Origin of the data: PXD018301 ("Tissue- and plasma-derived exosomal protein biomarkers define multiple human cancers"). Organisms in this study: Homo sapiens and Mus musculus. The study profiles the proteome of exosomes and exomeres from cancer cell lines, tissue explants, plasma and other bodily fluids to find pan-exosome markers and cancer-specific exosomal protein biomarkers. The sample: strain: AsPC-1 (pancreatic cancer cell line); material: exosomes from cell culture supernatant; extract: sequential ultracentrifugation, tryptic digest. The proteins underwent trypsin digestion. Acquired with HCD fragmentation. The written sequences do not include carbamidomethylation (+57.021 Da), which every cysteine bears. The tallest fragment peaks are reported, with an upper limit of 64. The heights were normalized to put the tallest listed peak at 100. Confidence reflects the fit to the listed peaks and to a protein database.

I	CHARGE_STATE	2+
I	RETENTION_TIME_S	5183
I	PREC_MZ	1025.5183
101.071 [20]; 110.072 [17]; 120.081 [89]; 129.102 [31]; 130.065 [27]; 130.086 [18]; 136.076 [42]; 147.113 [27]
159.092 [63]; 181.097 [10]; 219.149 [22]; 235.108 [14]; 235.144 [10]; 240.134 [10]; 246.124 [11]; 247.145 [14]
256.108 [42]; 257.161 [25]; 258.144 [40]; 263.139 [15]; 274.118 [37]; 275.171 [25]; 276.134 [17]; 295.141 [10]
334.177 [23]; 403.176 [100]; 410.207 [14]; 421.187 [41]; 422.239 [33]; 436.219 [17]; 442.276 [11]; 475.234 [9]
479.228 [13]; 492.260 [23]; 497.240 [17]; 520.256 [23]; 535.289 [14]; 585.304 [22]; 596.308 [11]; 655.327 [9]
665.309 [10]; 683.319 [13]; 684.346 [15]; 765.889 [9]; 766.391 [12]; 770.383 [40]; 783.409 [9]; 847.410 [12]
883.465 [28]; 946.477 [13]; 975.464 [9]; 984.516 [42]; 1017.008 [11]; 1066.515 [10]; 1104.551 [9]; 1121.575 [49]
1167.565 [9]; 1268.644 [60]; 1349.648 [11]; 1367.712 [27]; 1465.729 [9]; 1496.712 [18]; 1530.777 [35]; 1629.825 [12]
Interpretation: WSFVYVFHTLGQYFQK
Estimated confidence: almost certain, 99%
Modified residues: none
Molecular formula: C103H136N22O23
Mass error: +3.5 ppm
Bond coverage: 13 of 15
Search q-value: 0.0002
Source protein: Transmembrane glycoprotein NMB (Gpnmb, Q99P91)
Residues: 171-186
Organism: Mus musculus
Labelled peaks: 101.071 (imm. Q), 110.072 (imm. H), 120.081 (imm. F), 129.102 (y1-H2O), 130.086 (y1-NH3), 136.076 (imm. Y), 147.113 (y1), 159.092 (imm. W), 219.149 (internal-FV-CO), 235.108 (internal-SF), 235.144 (internal-VY-CO), 246.124 (a2), 247.145 (internal-FV), 256.108 (b2-H2O), 257.161 (y2-H2O), 258.144 (y2-NH3), 263.139 (internal-VY), 274.118 (b2), 275.171 (y2), 276.134 (internal-FQ), 334.177 (internal-SFV), 403.176 (b3-H2O), 410.207 (internal-FVY), 421.187 (b3), 422.239 (y3), 492.260 (a4), 497.240 (internal-SFVY), 520.256 (b4), 585.304 (y4), 655.327 (a5), 665.309 (b5-H2O), 683.319 (b5), 765.889 (y12++), 766.391 (y12++ isotope), 770.383 (y6), 883.465 (y7), 984.516 (y8), 1017.008 (precursor-NH3++), 1066.515 (b8), 1104.551 (y9-NH3), 1121.575 (y9), 1167.565 (b9), 1268.644 (y10), 1367.712 (y11), 1465.729 (b12), 1530.777 (y12)